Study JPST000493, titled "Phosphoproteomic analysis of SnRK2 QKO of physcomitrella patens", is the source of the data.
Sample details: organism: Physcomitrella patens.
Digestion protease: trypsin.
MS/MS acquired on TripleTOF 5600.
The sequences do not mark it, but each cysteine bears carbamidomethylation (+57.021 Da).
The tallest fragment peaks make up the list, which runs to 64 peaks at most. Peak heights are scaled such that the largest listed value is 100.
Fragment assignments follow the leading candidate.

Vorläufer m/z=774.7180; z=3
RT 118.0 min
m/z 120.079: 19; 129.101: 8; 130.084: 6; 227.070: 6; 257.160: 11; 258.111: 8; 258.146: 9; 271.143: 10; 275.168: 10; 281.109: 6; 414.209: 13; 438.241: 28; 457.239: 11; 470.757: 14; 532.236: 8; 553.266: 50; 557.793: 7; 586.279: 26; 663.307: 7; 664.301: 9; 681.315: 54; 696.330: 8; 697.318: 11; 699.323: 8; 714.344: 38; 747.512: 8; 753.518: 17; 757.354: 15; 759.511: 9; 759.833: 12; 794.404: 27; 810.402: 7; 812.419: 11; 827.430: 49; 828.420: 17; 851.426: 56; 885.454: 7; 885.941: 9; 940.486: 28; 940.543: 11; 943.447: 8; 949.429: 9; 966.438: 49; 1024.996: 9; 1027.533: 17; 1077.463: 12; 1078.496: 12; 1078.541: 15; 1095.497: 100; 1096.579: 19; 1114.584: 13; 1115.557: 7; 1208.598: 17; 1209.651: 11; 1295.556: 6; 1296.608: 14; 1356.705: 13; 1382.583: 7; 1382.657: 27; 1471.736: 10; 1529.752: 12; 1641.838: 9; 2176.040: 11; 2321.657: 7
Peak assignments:
  120.079 b2-H2O^2
  129.101 y1-H2O
  130.084 y1-NH3
  257.160 b2
  258.111 int QE
  258.146 y2-NH3
  275.168 y2
  414.209 b7^2
  438.241 y3
  457.239 b4
  470.757 b8^2
  553.266 y4
  557.793 b10^2
  586.279 b5
  663.307 y5-H2O
  664.301 y5-NH3
  681.315 y5
  696.330 b6-H2O
  697.318 b6-NH3
  714.344 b6
  794.404 y6
  810.402 b7-NH3
  812.419 b15-H2O^2
  827.430 b7
  851.426 y7
  885.454 b16^2
  949.429 y8-NH3
  966.438 y8
  1024.996 y18-NH3^2
  1027.533 b9
  1095.497 y9
  1096.579 b10-H2O
  1114.584 b10
  1208.598 y10
  1209.651 b11-H2O
  1356.705 b12
  1382.657 y12
  1471.736 b13
  1641.838 b15
  2176.040 b19
ID: KQEAEQLLSSLEDGLQDYQK [99%]
Modified residues: none; Error: -2.8 ppm; Explained intensity: 76%; Bond coverage: 17 of 19; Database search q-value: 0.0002